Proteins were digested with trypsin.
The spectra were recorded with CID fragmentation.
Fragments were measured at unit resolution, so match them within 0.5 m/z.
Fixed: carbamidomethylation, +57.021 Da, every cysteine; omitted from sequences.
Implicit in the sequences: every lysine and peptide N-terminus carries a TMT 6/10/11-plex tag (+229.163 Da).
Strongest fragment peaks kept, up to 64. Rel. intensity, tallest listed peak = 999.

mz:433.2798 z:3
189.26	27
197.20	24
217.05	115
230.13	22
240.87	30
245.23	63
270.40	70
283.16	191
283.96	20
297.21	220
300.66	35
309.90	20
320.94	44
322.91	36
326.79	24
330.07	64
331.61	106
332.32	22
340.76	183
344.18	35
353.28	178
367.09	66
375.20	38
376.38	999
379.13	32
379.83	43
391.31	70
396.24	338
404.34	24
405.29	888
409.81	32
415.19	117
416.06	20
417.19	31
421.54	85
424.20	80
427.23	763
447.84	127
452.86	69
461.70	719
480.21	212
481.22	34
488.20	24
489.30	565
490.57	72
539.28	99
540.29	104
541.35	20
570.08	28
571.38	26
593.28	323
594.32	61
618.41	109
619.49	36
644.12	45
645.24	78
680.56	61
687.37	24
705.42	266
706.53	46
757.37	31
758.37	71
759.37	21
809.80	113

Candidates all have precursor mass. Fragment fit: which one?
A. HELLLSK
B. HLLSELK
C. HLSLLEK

B
b and y ions that find a matching peak: 3 for A, 18 for B and 11 for C.

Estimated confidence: fairly high
Peak labels: 297.21 is b3++, 331.61 is b4-H2O++, 340.76 is b4++, 353.28 is y4++, 367.09 is b1, 376.38 is y1, 396.24 is b5-H2O++, 405.29 is b5++, 409.81 is y5++, 427.23 is precursor-H2O+++, 461.70 is b6++, 480.21 is b2, 481.22 is b2 13C, 489.30 is y2, 593.28 is b3, 594.32 is b3 13C, 618.41 is y3, 619.49 is y3 13C, 680.56 is b4, 705.42 is y4, 706.53 is y4 13C